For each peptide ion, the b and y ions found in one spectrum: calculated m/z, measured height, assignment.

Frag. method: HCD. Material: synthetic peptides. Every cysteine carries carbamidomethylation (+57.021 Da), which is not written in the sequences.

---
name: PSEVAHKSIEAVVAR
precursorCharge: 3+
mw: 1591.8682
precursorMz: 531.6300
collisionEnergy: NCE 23
m_z: [844.489, 757.457, 749.394, 748.415, 704.899, 644.373, 640.378, 624.833, 621.299, 590.844, 575.299, 555.325, 539.780, 515.330, 486.795, 484.240, 475.259, 444.293, 418.717, 413.203, 375.201, 345.224, 314.135, 185.092]
h: [46, 21, 24, 100, 66, 48, 38, 17, 7, 38, 19, 26, 50, 30, 24, 6, 32, 15, 27, 9, 44, 9, 17, 18]
annotation: ["y8+", "y7+", "b7+", "y14++", "y13++", "y6+", "y12++", "b12++", "b6+", "y11++", "b11++", "y10++", "b10++", "y5+", "y9++", "b5+", "b9++", "y4+", "b8++", "b4+", "b7++", "y3+", "b3+", "b2+"]

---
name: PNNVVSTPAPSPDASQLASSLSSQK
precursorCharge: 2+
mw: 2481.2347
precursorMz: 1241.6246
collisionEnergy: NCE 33
m_z: [1770.887, 1673.834, 1602.797, 1418.712, 1206.632, 1135.595, 1064.537, 936.471, 920.505, 807.421, 736.384, 712.362, 649.352, 611.315, 562.320, 524.283, 449.235, 425.214, 362.203, 326.146, 275.171, 212.103]
h: [23, 10, 23, 20, 22, 14, 8, 8, 21, 22, 35, 15, 22, 16, 15, 40, 28, 100, 10, 95, 10, 36]
annotation: ["y18+", "y17+", "y16+", "y14+", "y12+", "y11+", "b11+", "y19++", "y9+", "y8+", "y7+", "b7+", "y6+", "b6+", "y5+", "b5+", "y4+", "b4+", "y3+", "b3+", "y2+", "b2+"]

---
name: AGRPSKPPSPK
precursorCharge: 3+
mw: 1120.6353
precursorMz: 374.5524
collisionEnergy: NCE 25
m_z: [597.347, 525.303, 469.252, 439.746, 428.250, 347.703, 299.177, 285.167, 263.155, 244.166, 147.113]
h: [65, 55, 21, 16, 39, 25, 15, 12, 100, 33, 14]
annotation: ["b6+", "y5+", "b5+", "b9++", "y4+", "b7++", "b6++", "b3+", "y5++", "y2+", "y1+"]

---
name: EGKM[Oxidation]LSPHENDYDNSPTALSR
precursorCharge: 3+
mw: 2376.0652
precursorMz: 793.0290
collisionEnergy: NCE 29
m_z: [1618.709, 1481.650, 1352.608, 1254.542, 1238.565, 1124.519, 1123.538, 1031.960, 1025.472, 960.474, 958.443, 901.901, 896.429, 867.357, 858.385, 845.448, 823.841, 809.858, 766.820, 731.405, 709.306, 676.807, 662.318, 644.373, 627.775, 575.286, 570.261, 547.320, 513.240, 462.202, 448.718, 446.272, 380.189, 375.235, 366.206, 322.690, 315.166, 262.151, 175.119]
h: [1, 10, 15, 1, 9, 11, 22, 13, 1, 35, 11, 16, 3, 4, 46, 41, 5, 25, 8, 32, 3, 1, 9, 100, 9, 5, 4, 13, 6, 4, 6, 10, 7, 9, 2, 20, 6, 11, 7]
annotation: ["y14+", "y13+", "y12+", "b11+", "y11+", "y20++", "y10+", "y18++", "b9+", "y9+", "y17++", "y16++", "b8+", "b15++", "y15++", "y8+", "b14++", "y14++", "b13++", "y7+", "b12++", "y12++", "b6+", "y6+", "b11++", "b5+", "b10++", "y5+", "b9++", "b4+", "b8++", "y4+", "b7++", "y3+", "y7++", "y6++", "b3+", "y2+", "y1+"]

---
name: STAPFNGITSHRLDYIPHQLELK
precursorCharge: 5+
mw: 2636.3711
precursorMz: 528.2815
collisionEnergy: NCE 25
m_z: [925.500, 864.494, 793.425, 767.441, 761.074, 712.052, 675.310, 674.037, 655.030, 630.382, 628.338, 617.336, 583.653, 570.824, 554.642, 504.245, 502.324, 432.751, 357.177, 260.197, 260.124, 189.087, 147.113]
h: [3, 15, 8, 4, 17, 25, 14, 35, 10, 6, 8, 100, 14, 3, 2, 5, 3, 22, 6, 23, 4, 35, 7]
annotation: ["y15++", "y7+", "y20+++", "y6+", "y19+++", "y18+++", "b7+", "y17+++", "y16+++", "y5+", "y10++", "y15+++", "y14+++", "y9++", "y13+++", "b5+", "y4+", "y7++", "b4+", "y2+", "b3+", "b2+", "y1+"]

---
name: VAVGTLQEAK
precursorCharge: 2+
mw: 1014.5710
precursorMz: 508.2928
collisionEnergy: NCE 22
m_z: [916.510, 869.473, 845.473, 798.436, 746.404, 689.383, 669.393, 588.335, 541.334, 475.251, 458.759, 428.250, 423.240, 373.706, 347.193, 345.195, 327.203, 270.181, 218.150, 171.113, 147.113]
h: [22, 2, 90, 2, 100, 17, 2, 11, 2, 8, 11, 3, 89, 1, 4, 1, 5, 25, 5, 83, 4]
annotation: ["y9+", "b9+", "y8+", "b8+", "y7+", "y6+", "b7+", "y5+", "b6+", "y4+", "y9++", "b5+", "y8++", "y7++", "y3+", "y6++", "b4+", "b3+", "y2+", "b2+", "y1+"]

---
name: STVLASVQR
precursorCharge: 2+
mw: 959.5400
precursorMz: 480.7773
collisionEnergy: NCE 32
m_z: [873.515, 772.468, 673.399, 560.315, 489.278, 402.246, 401.239, 386.737, 337.203, 303.178, 288.155, 189.087, 175.119]
h: [1, 35, 91, 100, 40, 6, 3, 1, 1, 4, 14, 21, 9]
annotation: ["y8+", "y7+", "y6+", "y5+", "y4+", "y3+", "b4+", "y7++", "y6++", "y2+", "b3+", "b2+", "y1+"]

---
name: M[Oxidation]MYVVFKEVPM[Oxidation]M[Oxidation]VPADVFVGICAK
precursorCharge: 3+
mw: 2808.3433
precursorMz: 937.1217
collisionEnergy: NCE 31
m_z: [1666.800, 1275.677, 1184.609, 1176.608, 1143.558, 1135.075, 1085.541, 1079.555, 1044.489, 1008.518, 893.491, 833.904, 794.423, 787.352, 767.844, 694.327, 647.354, 640.283, 588.808, 548.286, 541.215, 540.281, 442.146, 378.181, 279.083, 147.113]
h: [7, 6, 6, 100, 29, 8, 6, 17, 10, 11, 11, 17, 19, 4, 6, 10, 15, 19, 20, 28, 18, 4, 54, 10, 36, 6]
annotation: ["y15+", "y12+", "y21++", "y11+", "b9+", "y20++", "y19++", "y10+", "b8+", "y9+", "y8+", "y15++", "y7+", "b6+", "b12++", "b11++", "y6+", "b5+", "y11++", "y5+", "b4+", "y10++", "b3+", "y3+", "b2+", "y1+"]

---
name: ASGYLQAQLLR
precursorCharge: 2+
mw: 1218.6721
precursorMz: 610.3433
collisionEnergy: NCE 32
m_z: [1148.642, 1061.610, 1045.568, 1004.589, 932.484, 841.525, 819.400, 728.441, 691.341, 620.304, 600.383, 529.346, 502.798, 492.245, 421.266, 401.287, 379.161, 364.724, 288.203, 216.098, 175.119, 159.076]
h: [2, 18, 1, 7, 1, 73, 1, 100, 1, 2, 74, 22, 1, 5, 4, 14, 14, 2, 12, 9, 18, 10]
annotation: ["y10+", "y9+", "b10+", "y8+", "b9+", "y7+", "b8+", "y6+", "b7+", "b6+", "y5+", "y4+", "y8++", "b5+", "y7++", "y3+", "b4+", "y6++", "y2+", "b3+", "y1+", "b2+"]